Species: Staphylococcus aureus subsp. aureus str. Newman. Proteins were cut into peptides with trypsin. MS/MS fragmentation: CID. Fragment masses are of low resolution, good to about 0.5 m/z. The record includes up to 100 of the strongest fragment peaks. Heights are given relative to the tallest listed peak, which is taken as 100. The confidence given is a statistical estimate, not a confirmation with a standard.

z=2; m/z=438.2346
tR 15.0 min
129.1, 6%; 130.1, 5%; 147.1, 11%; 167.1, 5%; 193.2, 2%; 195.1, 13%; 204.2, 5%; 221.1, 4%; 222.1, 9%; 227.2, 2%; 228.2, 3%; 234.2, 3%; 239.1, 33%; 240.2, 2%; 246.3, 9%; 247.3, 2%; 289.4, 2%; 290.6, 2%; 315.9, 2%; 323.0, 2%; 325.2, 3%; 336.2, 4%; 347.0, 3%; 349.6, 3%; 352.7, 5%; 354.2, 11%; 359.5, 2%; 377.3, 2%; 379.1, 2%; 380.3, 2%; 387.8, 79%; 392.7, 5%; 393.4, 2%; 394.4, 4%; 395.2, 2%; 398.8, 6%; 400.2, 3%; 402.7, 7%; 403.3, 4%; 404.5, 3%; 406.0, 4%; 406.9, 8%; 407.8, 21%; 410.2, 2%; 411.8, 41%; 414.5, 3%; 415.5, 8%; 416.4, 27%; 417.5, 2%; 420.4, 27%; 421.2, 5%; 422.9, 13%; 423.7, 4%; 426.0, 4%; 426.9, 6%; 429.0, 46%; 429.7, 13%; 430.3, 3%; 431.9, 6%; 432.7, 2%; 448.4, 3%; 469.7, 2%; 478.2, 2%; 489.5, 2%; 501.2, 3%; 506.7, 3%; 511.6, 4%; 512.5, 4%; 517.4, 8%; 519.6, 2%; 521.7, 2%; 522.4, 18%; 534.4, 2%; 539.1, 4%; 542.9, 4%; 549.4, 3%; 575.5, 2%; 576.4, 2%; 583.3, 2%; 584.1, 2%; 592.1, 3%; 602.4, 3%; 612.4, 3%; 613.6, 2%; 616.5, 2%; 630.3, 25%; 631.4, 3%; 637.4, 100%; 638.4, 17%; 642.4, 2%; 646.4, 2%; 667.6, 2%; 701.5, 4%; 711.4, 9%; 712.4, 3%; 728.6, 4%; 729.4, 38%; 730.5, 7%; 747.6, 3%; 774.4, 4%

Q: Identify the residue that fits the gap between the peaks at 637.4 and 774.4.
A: Observed difference: 137.0. Matching residue: histidine (H). Residue mass: 137.1.

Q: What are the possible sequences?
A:
#1 THDYIVK 0.99

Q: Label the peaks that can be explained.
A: 147.1 [y1], 221.1 [b2-H2O], 222.1 [b2-NH3], 228.2 [y2-H2O], 239.1 [b2], 246.3 [y2], 336.2 [b3-H2O], 354.2 [b3], 387.8 [y6++], 429.0 [p-H2O++], 522.4 [y4], 630.3 [b5], 631.4 [b5 13C], 637.4 [y5], 638.4 [y5 13C], 711.4 [b6-H2O], 712.4 [b6-H2O 13C], 729.4 [b6], 730.5 [b6 13C], 774.4 [y6]

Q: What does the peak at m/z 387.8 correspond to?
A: Identity of m/z 387.8: y6++ - the last 6 residues (HDYIVK), charge 2+.